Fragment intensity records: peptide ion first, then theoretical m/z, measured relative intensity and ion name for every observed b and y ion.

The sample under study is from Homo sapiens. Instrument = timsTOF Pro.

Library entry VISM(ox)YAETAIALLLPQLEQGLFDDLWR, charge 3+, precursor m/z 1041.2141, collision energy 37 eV
361.198	396	y2
474.282	370	y3
575.288	536	y9^2+
589.309	380	y4
610.291	229	b5
639.809	520	y10^2+
696.351	999	y11^2+
704.336	629	y5
808.907	713	y13^2+
851.405	744	y6
865.449	484	y14^2+
911.418	146	b8
964.489	515	y7
1021.510	359	y8
1095.539	109	b10
1149.569	219	y9
1166.576	245	b11
1278.611	302	y10
1279.660	432	b12
1616.807	229	y13

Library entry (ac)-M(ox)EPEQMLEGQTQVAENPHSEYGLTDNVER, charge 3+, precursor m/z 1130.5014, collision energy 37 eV
319.096	669	b2
545.191	356	b4
673.250	330	b5
804.290	982	b6
815.876	440	y14^2+
915.916	779	y16^2+
917.374	152	b7
1046.417	203	b8
1172.544	415	y21^2+
1293.607	584	y23^2+
1359.127	390	y24^2+
1379.602	999	b24^2+
1630.709	76	b14

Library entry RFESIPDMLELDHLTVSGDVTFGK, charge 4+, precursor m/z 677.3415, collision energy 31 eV
317.171	449	b5^2+
351.203	325	y3
405.703	421	y8^2+
433.219	230	b3
452.250	165	y4
520.251	318	b4
545.273	222	b9^2+
551.319	126	y5
609.795	421	b10^2+
630.833	230	y12^2+
633.336	999	b5
666.346	155	y6
688.346	279	y13^2+
723.367	560	y7
744.888	194	y14^2+
809.410	302	y15^2+
810.399	390	y8
845.415	330	b7
865.952	292	y16^2+
899.446	269	b15^2+
909.468	209	y9
931.472	266	y17^2+
976.456	129	b8
988.985	121	y18^2+
1010.515	85	y10
1021.007	284	b18^2+
1037.512	684	y19^2+
1089.540	88	b9
1123.599	243	y11
1375.685	124	y13

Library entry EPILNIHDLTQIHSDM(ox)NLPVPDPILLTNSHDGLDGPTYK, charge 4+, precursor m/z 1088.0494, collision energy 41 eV
551.762	796	y10^2+
565.298	615	y5
567.314	521	b5
680.398	376	b6
759.365	992	y14^2+
817.457	449	b7
863.942	666	b15^2+
932.484	637	b8
994.481	652	b17^2+
1045.568	268	b9
1051.023	695	b18^2+
1125.076	999	y21^2+
1149.083	579	b20^2+
1181.618	731	y22^2+
1189.548	695	y11
1303.591	376	y12

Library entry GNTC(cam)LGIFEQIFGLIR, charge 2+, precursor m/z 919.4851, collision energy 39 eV
288.203	999	y2
546.234	658	b5
603.255	273	b6
605.377	465	y5
716.340	68	b7
846.520	490	y7
1122.631	248	y9
1233.593	434	b11
1292.736	273	y11

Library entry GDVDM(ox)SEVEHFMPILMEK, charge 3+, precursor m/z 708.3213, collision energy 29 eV
534.186	333	b5
558.219	861	b10^2+
573.296	999	y9^2+
631.753	390	b11^2+
637.817	892	y10^2+
687.351	358	y11^2+
730.417	57	y6
751.873	597	y12^2+
795.389	421	y13^2+
849.329	496	b8
926.420	704	y15^2+
975.954	440	y16^2+
1393.540	264	b12

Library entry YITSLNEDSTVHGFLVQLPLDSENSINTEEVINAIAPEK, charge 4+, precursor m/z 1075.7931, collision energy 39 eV
277.155	999	b2
373.208	772	y3
444.245	956	y4
657.351	558	y12^2+
770.914	558	y14^2+
855.493	435	y8
888.944	374	b16^2+
954.562	380	y9
1009.515	460	b18^2+
1083.604	423	y10
1142.071	67	y21^2+
1212.647	313	y11
1280.134	521	b23^2+

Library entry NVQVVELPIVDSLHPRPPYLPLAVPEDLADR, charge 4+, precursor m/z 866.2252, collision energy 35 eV
214.119	268	b2
342.177	598	b3
441.246	477	b4
540.314	180	b5
669.357	401	b6
833.446	222	y15^2+
914.458	289	y8
960.023	999	y17^2+
985.495	159	y9

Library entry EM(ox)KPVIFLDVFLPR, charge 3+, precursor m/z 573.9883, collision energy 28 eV
272.172	220	y2
385.256	232	y3
431.231	302	b7^2+
532.324	999	y4
594.820	366	b10^2+
601.301	280	b5
631.393	458	y5
668.354	344	b11^2+
714.385	105	b6
746.420	270	y6
859.504	156	y7
861.454	356	b7
1006.572	95	y8
1089.565	115	b9

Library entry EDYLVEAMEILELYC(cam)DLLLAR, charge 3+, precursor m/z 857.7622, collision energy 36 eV
246.156	999	y2
359.240	291	y3
408.140	881	b3
472.324	543	y4
521.224	440	b4
620.293	566	b5
689.874	983	y11^2+
700.435	409	y6
820.372	535	b7
860.466	378	y7
951.413	456	b8
1023.529	393	y8
1080.455	535	b9
1136.613	173	y9
1193.539	779	b10
1378.740	574	y11

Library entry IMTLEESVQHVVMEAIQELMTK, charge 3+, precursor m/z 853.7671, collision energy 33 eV
245.132	872	b2
346.180	671	b3
379.201	634	y3
597.299	574	y10^2+
634.321	529	b11^2+
683.855	999	b12^2+
749.376	291	b13^2+
849.415	969	b15^2+
862.470	142	y7
986.498	902	y17^2+
1034.508	656	b18^2+
1051.019	485	y18^2+
1062.550	477	y9
1091.050	395	b19^2+
1158.085	902	y20^2+
1207.094	753	b21^2+
1223.605	589	y21^2+